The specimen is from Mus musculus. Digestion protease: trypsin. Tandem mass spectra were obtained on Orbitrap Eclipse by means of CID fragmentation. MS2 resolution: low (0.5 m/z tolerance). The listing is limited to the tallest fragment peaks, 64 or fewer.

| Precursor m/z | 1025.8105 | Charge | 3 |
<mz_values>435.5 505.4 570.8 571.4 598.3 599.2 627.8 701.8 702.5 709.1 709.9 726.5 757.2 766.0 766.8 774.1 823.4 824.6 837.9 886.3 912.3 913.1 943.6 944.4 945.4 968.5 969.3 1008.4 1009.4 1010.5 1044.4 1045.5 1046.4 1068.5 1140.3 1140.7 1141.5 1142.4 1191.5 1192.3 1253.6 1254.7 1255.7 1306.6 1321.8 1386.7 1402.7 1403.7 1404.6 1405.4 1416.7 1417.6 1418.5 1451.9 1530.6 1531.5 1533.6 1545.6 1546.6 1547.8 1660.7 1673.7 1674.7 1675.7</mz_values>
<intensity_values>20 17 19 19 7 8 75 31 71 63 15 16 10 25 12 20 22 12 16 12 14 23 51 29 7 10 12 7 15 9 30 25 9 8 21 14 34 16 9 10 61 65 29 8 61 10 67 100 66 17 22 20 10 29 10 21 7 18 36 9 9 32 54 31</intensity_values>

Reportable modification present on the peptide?
Yes, the peptide carries a TMTpro tag on the N-terminus, carbamidomethylation on C5 and carbamidomethylation on C17.

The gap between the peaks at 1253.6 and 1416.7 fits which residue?
The residue matching the gap of 163.1 is tyrosine (Y), residue mass 163.1.

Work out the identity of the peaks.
{"1402.7": "y11", "709.1": "b9++", "1253.6": "b8", "943.6": "y7", "1673.7": "b11", "701.8": "y11++", "1044.4": "y8", "944.4": "y7 13C", "766.0": "y12++", "1045.5": "y8 13C", "823.4": "b5", "1416.7": "b9", "1417.6": "b9 13C", "570.8": "b7++", "1545.6": "b10", "505.4": "b6++", "726.5": "y5", "1009.4": "b6", "912.3": "y14++", "886.3": "b12++ or y6", "824.6": "b5 13C", "968.5": "y15++", "1530.6": "y12", "1191.5": "y9", "1010.5": "b6 13C", "598.3": "y4"}

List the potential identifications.
1) [TMTpro]-VDSGC[Carbamidomethyl]WMLYEQPNFTGC[Carbamidomethyl]QYFLR (prob. 0.99)

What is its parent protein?
Gamma-crystallin D (Crygd, P04342), residues 38 to 59.

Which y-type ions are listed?
y4, y5, y7, y8, y9, y11, y12, y14 and y15.

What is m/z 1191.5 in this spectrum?
m/z 1191.5 is due to y9, that is, the last 9 residues (FTGCQYFLR), charge 1+.

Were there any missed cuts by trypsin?
Missed sites: 0.